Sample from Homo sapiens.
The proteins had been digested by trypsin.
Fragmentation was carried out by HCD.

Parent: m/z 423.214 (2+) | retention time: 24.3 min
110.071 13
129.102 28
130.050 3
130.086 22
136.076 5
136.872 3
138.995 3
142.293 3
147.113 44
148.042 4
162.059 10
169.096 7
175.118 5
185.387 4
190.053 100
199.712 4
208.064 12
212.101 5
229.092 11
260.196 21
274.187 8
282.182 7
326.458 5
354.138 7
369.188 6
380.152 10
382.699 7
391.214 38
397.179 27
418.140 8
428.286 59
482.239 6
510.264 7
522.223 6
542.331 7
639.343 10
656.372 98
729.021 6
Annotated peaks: 147.113 is y_1, 260.196 is y_2, 428.286 is y_4, 542.331 is y_5, 656.372 is y_6, 190.053 is b_1, 418.140 is b_3, 129.102 is y_1-H2O, 130.086 is y_1-NH3, 639.343 is y_6-NH3, 354.138 is b_3-CH4SO, 162.059 is a_1, 391.214 is prec-CH4SO 2+, 169.096 is int(PA), 212.101 is int(NP), 229.092 is int(NN), 282.182 is int(PAI)
Candidate: [+42.0106]-M[+15.9949]NNPAIK
Confidence: very strong, 99%
Next best: none found
Modifications: acetylation on the N-terminus and oxidation on M1
Molecular formula: C35H60N10O12S
Calculated monoisotopic mass: 844.4113 Da
Intensity explained: 77%
Protein match: Insulin-degrading enzyme (IDE, P14735)
Protein positions: 42-48
Organism: Homo sapiens
Precursor neutral mass: 844.413 Da
Residues whose order the peaks leave open: P4-A5